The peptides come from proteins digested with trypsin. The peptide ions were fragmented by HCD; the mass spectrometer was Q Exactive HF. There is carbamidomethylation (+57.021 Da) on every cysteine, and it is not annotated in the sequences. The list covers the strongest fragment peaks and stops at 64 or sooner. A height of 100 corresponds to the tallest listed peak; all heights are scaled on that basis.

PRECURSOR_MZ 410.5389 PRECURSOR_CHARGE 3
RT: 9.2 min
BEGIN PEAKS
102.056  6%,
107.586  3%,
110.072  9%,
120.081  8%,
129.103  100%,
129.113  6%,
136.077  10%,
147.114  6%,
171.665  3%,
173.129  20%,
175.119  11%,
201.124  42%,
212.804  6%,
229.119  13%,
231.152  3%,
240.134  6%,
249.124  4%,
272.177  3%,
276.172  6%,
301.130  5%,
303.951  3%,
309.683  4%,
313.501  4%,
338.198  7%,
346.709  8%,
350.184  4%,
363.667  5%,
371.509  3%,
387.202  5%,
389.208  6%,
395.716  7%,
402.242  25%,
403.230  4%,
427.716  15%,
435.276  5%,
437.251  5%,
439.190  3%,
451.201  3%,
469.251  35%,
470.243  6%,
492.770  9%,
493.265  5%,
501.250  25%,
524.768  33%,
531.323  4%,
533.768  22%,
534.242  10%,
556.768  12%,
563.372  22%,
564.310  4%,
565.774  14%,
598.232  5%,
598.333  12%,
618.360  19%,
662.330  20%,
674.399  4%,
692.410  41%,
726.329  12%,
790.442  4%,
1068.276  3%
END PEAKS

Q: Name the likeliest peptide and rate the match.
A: VEFKKM(ox)M(ox)ER, probability 0.99

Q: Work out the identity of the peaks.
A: 175.119 [y1] | 451.201 [y3] | 598.232 [y4] | 726.329 [y5] | 363.667 [y5^2] | 427.716 [y6^2] | 501.250 [y7^2] | 565.774 [y8^2] | 229.119 [b2] | 387.202 [y3-CH4SO] | 662.330 [y5-CH4SO] | 395.716 [y6-CH4SO^2] | 469.251 [y7-CH4SO^2] | 556.768 [y8-H2O^2] | 201.124 [a2] | 389.208 [p-CH4SO^3] | 102.056 [immonium E] | 120.081 [immonium F] | 129.113 [immonium R]

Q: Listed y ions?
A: y1, y3, y4, y5, y6, y7 and y8.

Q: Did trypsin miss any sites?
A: Missed cleavages: 2; C-terminal to K4 and K5.

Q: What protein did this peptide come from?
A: Myosin-4 (Myh4, Q5SX39), residues 803 to 811 (not unique: other genes encoding it, 1).